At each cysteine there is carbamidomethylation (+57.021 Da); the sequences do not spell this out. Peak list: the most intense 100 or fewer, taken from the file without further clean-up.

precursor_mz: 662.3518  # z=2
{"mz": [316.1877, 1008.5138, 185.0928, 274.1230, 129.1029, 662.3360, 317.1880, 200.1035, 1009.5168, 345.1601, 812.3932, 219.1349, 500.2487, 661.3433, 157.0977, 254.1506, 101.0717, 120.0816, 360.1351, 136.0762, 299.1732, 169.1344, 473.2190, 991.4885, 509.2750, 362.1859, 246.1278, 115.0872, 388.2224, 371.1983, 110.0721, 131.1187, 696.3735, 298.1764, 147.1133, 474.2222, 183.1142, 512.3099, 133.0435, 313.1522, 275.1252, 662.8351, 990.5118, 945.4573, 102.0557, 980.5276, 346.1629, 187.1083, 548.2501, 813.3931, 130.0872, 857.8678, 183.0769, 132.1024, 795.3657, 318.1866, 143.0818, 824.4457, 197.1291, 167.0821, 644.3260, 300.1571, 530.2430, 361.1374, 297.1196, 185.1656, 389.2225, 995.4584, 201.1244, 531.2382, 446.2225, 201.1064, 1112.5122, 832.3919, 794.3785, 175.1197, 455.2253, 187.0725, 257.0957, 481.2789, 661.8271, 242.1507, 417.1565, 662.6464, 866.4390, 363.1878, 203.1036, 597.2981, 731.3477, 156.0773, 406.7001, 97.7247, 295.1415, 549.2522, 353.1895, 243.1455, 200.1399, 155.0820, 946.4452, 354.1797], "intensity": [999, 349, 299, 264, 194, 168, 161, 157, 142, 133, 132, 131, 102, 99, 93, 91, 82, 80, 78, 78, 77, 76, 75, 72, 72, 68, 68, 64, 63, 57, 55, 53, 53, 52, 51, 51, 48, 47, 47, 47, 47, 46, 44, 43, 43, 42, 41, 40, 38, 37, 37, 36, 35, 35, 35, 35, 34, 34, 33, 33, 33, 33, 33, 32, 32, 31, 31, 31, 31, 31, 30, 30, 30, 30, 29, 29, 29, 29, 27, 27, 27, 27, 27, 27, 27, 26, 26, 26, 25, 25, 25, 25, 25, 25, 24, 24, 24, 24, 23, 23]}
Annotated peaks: 132.1024 y1 +L, 219.1349 y2 +S, 316.1877 y3 +P, 512.3099 y5 +PV, 243.1455 b3 +GGK, 500.2487 b5 +QE, 597.2981 b6 +P, 812.3932 b8 +SQ, 406.7001 b8 2+, 455.2253 b9 2+ +P, 1008.5138 b10 +V, 201.1244 y2-H2O, 298.1764 y3-H2O, 354.1797 b4-NH3, 794.3785 b8-H2O, 795.3657 b8-NH3, 446.2225 b9-H2O 2+, 990.5118 b10-H2O, 991.4885 b10-NH3, 295.1415 int PSQ-H2O, 313.1522 int PSQ, 509.2750 int PSQPV, 101.0717 imm. Q, 102.0557 imm. E, 317.1880 y3 iso1, 813.3931 b8 iso1, 1009.5168 b10 iso1
Sequences that fit:
  GGKQEPSQPVPSL (confidence 99%)
Modifications: none
Chemical formula: C57H94N16O20
Monoisotopic mass: 1322.6830 Da
Precursor error: +4.5 ppm
Share of listed intensity explained: 41%
Cleavages seen: 8 of 12
Source protein: 40S ribosomal protein S3 (NEMVEDRAFT_v1g158071, A7RFX1)

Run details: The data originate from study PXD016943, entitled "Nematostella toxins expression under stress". The material is from Nematostella vectensis. The sample: material: whole polyps (3 females pooled); strain: North Carolina population; treatment: control (20 °C, normal conditions). The protein sample was treated with trypsin for digestion. Spectra were acquired by HCD fragmentation; the instrument was Q Exactive.